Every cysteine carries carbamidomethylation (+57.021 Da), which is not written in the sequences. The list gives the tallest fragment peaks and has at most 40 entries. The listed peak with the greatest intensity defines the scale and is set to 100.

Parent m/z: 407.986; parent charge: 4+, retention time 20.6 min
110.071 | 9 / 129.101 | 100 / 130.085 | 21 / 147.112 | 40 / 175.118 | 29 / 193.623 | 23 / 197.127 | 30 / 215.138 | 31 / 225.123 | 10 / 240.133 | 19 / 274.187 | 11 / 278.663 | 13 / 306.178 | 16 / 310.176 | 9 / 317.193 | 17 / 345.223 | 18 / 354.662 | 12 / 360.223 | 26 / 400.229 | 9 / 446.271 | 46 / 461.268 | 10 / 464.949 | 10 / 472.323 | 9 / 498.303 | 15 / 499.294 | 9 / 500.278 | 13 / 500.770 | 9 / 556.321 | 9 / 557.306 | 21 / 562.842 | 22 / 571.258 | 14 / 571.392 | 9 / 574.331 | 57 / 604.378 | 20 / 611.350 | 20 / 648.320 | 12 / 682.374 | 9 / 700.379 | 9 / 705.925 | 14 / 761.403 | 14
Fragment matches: y1 +K (147.112); y5 (648.320); y6 +L (761.403); b4 (499.294); y1-H2O (129.101); y1-NH3 (130.085); y3-H2O²⁺ (193.623); y8-H2O²⁺ (500.278); y8-NH3²⁺ (500.770); y9-NH3²⁺ (557.306)
ID: LKQELQKLEDEKK
How sure: 90%
Modified residues: none
Calculated mass: 1627.9145 Da
Backbone bonds with an ion: 4 of 12
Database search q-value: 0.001
Protein match: DNA damage checkpoint protein LCD1 (LCD1, Q04377)
Position in protein: 114-126
Precursor neutral mass: 1627.915 Da
Order not fixed by the main ion series: L1-E4, L5-K7, E9-K12

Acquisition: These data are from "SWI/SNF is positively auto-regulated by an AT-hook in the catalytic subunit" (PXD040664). Sampled organism(s): Saccharomyces cerevisiae. Experimental condition: material: purified SWI/SNF complex bound to nucleosomes; treatment: BS3 crosslinking; dose: 115 uM BS3; time: 2 h crosslinking. The proteins had been digested by trypsin. The instrument in this experiment was LTQ Orbitrap Elite; ions were fragmented by HCD.